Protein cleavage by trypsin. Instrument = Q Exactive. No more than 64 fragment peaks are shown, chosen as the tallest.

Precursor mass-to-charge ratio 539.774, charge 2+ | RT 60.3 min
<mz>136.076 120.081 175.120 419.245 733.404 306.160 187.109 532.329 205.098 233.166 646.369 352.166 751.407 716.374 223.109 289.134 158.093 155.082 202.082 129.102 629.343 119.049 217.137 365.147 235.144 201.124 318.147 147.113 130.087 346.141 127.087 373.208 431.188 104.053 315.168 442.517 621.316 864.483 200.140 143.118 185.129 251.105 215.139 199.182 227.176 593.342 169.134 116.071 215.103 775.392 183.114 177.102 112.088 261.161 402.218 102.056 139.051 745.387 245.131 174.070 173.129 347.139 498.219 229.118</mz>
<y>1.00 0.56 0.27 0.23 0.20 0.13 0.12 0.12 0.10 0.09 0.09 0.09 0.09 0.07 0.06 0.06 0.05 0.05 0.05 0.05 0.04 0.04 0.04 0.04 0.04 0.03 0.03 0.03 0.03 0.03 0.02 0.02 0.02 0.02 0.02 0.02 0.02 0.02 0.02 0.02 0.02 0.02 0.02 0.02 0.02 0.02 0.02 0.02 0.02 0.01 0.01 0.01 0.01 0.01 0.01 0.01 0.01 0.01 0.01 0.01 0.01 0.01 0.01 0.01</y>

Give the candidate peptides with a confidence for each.
(-17.03)-QAYSNILMR, 99%

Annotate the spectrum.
{"175.120": "y1", "306.160": "y2", "419.245": "y3", "532.329": "y4", "646.369": "y5", "733.404": "y6", "346.141": "b3", "158.093": "y1-NH3", "289.134": "y2-NH3", "402.218": "y3-NH3", "629.343": "y5-NH3", "716.374": "y6-NH3", "155.082": "a2", "318.147": "a3", "199.182": "int(IL-CO)", "202.082": "int(SN)", "217.137": "int(LM-CO)", "223.109": "int(YS-CO)", "227.176": "int(IL)", "245.131": "int(LM)", "251.105": "int(YS)", "315.168": "int(SNI)", "365.147": "int(YSN)", "104.053": "imm. M", "112.088": "imm. R-NH3", "136.076": "imm. Y"}